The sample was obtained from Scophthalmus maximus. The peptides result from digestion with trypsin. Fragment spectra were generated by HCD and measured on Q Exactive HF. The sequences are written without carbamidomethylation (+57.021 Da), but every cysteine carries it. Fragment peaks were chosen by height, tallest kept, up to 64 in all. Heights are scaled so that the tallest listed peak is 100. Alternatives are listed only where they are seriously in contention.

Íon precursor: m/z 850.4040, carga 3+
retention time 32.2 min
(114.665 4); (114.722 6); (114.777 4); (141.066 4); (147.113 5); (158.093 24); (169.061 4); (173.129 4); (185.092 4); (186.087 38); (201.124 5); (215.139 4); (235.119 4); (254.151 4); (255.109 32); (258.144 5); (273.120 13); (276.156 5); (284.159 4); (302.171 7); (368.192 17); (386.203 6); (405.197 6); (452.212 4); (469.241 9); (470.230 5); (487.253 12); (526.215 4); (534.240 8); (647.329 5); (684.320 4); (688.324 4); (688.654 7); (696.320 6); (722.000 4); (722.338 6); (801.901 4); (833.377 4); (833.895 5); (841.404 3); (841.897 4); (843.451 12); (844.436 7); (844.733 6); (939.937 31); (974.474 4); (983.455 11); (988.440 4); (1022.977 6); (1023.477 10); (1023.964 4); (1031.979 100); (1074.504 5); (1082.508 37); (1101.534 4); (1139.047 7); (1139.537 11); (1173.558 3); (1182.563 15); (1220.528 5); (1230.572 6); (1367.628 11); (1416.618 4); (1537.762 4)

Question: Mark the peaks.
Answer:
147.113: y1
276.156: y2
405.197: y3
534.240: y4
647.329: y5
843.451: y7
1101.534: y9
1230.572: y10
1367.628: y11
684.320: y11^2
1537.762: y13
833.895: y14^2
939.937: y16^2
983.455: y17^2
1031.979: y18^2
1082.508: y19^2
1139.047: y20^2
186.087: b2
273.120: b3
386.203: b4
487.253: b5
1182.563: b12
258.144: y2-18
1022.977: y18-18^2
1023.477: y18-17^2
1173.558: y21-18^2
169.061: b2-17
255.109: b3-18
368.192: b4-18
469.241: b5-18
470.230: b5-17
158.093: a2
844.733: parent-17^3
173.129: SL-28 internal
185.092: PS internal
201.124: SL internal
215.139: LT internal
284.159: SLT-18 internal
302.171: SLT internal
526.215: PSPDE internal

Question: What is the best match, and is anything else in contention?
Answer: NASLTPSPDEGIHEEEPVIEEEK (prob. 99%)

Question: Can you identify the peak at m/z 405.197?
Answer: You are looking at y3 at m/z 405.197, which corresponds to the last 3 residues (EEK), charge 1+.